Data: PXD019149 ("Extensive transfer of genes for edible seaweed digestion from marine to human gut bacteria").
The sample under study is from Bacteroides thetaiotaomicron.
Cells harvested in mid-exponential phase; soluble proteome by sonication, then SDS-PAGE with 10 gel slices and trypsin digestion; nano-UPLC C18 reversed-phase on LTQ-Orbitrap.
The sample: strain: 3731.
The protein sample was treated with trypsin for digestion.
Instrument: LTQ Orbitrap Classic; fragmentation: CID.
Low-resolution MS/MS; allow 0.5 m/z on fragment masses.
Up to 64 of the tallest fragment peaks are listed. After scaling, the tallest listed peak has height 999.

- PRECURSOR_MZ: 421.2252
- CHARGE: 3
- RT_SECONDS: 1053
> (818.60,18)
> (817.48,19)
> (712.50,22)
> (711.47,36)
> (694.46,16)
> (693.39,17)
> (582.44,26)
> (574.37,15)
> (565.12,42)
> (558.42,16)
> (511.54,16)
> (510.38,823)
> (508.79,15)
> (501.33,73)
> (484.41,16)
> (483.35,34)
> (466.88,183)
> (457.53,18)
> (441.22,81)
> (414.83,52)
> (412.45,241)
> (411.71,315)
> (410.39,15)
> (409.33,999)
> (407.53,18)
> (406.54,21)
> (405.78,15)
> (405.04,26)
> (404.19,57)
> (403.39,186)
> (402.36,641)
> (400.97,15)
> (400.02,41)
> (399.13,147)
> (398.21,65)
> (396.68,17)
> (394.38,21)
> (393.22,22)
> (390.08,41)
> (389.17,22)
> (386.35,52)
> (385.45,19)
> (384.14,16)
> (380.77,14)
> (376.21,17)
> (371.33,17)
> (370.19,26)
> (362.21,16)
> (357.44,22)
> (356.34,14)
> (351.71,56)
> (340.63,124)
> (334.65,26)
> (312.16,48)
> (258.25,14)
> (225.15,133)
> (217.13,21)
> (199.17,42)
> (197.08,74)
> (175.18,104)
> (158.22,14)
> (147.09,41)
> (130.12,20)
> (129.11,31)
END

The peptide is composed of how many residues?
The peptide has 11 residues.

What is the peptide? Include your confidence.
EISETNEAIKK
Estimated probability: 0.99

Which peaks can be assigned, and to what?
147.09 [y1], 225.15 [b2-H2O], 312.16 [b3-H2O], 340.63 [y9(3+)], 351.71 [y6(2+)], 402.36 [y7(2+) or b7(2+)], 441.22 [b4-H2O or y4-H2O], 466.88 [y8(2+)], 510.38 [y9(2+)]

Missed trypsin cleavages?
Yes; the enzyme missed 1, after K10.

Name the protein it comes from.
DUF4296 domain-containing protein (BatF92_13850, A0A139JW95), residues 102 to 112 (other genes whose proteins hold it: 1).

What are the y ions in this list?
y1, y6, y8 and y9.